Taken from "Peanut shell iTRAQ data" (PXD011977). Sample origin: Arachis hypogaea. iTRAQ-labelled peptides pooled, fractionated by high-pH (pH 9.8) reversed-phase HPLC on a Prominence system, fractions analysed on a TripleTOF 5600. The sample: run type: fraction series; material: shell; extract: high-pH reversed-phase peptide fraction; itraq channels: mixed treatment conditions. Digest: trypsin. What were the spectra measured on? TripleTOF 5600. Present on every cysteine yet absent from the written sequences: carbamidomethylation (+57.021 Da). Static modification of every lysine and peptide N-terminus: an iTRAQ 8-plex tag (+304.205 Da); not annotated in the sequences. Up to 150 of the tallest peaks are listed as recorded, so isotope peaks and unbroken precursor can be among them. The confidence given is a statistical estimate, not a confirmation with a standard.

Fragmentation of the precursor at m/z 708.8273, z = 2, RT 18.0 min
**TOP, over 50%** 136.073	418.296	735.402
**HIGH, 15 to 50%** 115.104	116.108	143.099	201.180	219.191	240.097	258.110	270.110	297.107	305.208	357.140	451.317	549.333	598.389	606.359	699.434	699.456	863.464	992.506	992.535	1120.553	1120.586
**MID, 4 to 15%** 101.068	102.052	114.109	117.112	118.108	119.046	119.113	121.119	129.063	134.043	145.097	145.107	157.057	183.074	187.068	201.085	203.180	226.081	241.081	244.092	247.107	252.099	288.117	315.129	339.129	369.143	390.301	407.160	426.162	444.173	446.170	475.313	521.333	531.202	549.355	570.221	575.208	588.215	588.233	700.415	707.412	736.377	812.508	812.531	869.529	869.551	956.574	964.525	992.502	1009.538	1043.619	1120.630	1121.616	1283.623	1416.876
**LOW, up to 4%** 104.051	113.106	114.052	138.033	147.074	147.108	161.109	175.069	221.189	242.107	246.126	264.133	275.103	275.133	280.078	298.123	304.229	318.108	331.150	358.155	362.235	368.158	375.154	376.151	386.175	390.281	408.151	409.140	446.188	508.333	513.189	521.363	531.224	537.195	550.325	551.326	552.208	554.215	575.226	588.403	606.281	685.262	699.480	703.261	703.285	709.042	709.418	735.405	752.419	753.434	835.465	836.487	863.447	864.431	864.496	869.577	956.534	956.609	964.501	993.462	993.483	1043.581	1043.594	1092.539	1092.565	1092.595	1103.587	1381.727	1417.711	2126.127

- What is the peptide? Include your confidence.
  {"IMGEQEQYD": "99%"}

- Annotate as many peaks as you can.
  104.051 -> immonium M | 113.106 -> reporter ion | 114.109 -> reporter ion | 115.104 -> reporter ion | 116.108 -> reporter ion | 117.112 -> reporter ion | 118.108 -> reporter ion | 119.113 -> reporter ion | 121.119 -> reporter ion | 134.043 -> y1 | 136.073 -> immonium Y | 297.107 -> y2 | 315.129 -> int GEQ | 390.301 -> a1 | 407.160 -> y3-H2O | 418.296 -> b1 | 444.173 -> int GEQE | 446.170 -> int MGEQ | 549.333 -> b2 | 554.215 -> y4 | 606.359 -> b3 | 735.402 -> b4 | 835.465 -> a5 | 863.464 -> b5 | 964.501 -> a6 | 992.502 -> b6 | 1092.565 -> a7 | 1120.553 -> b7 | 1283.623 -> b8

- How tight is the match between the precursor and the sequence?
  Calculated m/z 708.8346 implies an error of -10.2 ppm.

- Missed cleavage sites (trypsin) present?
  No site was missed.

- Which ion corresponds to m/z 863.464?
  That peak, m/z 863.464, is b5: the first 5 residues (IMGEQ), charge 1+.

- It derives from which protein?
  Conglutin (Q647G9), residues 55 to 63; number of other genes with the same peptide: 2.